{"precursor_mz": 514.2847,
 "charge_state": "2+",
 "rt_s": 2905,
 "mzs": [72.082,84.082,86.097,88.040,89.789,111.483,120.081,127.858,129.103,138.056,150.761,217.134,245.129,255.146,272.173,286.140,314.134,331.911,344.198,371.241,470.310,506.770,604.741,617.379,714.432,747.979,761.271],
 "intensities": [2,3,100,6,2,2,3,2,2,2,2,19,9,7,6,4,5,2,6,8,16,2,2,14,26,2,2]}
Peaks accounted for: 714.432 is y6, 314.134 is b3, 286.140 is a3, 84.082 is immonium K-17
Possible identities:
1. SEPSKPARR | 60%
Precursor neutral mass: 1026.555 Da

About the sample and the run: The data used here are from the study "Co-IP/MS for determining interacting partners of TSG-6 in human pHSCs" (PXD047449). Organism: Homo sapiens. Sample details: material: primary hepatic stellate cells; treatment: vehicle (PBS); time: 1 h; extract: anti-His tag co-immunoprecipitation. Protease: trypsin. Fragment spectra were generated by HCD and measured on Orbitrap Fusion.